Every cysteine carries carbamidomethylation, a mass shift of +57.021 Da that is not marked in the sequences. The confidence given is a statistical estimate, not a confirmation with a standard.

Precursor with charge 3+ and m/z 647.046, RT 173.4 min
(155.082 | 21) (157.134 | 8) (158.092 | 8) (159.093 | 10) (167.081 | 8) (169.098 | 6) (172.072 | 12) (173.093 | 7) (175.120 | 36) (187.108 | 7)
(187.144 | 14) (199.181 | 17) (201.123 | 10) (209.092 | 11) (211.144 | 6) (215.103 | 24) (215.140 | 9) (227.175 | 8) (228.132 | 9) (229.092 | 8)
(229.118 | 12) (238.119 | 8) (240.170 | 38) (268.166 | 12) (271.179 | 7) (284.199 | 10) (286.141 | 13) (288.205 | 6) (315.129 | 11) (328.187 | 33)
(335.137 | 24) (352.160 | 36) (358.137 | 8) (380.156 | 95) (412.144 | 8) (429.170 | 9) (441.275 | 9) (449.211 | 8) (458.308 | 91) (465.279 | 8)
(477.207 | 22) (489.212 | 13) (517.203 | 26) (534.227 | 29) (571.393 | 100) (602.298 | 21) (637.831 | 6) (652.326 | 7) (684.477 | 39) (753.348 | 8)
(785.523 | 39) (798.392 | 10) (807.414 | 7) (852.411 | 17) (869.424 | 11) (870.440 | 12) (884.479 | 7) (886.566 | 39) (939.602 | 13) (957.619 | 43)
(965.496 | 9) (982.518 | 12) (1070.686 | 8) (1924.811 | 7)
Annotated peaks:
* 571.39 = y5
* 458.31 = y4
* 957.62 = y9
* 684.48 = y6
* 886.57 = y8
* 785.52 = y7
* 175.12 = y1
* 328.19 = b3
* 215.10 = b2
* 155.08 = internal-AT-18
* 199.18 = internal-LL-28
* 852.41 = b8-17
* 187.14 = internal-TI-28
* 939.60 = y9-18
* 229.12 = internal-DL
* 982.52 = b9
* 869.42 = b8
* 315.13 = internal-NEA
* 201.12 = internal-DL-28
* 284.20 = internal-IIG
* 798.39 = b7
* 965.50 = b9-17
* 429.17 = internal-NNEA
* 441.28 = b4
* 215.14 = internal-TI
* 358.14 = internal-NNE
* 1070.69 = y10
* 227.18 = internal-LL
* 229.09 = internal-NN
* 158.09 = y1-17
* 652.33 = b6-17
* 187.11 = a2
* 173.09 = internal-AT
* 271.18 = y2-17
* 288.21 = y2
Peptide: VDLLNNEAIATTIIGLLR (near certain)
Modified residues: none; Intensity explained: 60%; Bonds covered: 13 of 17; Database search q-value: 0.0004; Protein's organism: Cupriavidus metallidurans; Precursor neutral mass: 1938.116 Da

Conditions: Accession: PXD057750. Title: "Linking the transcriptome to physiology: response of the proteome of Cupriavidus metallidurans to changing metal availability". Origin (species): Cupriavidus metallidurans CH34. The proteins underwent trypsin digestion. The instrument in this experiment was Orbitrap Exploris 480; ions were fragmented by HCD.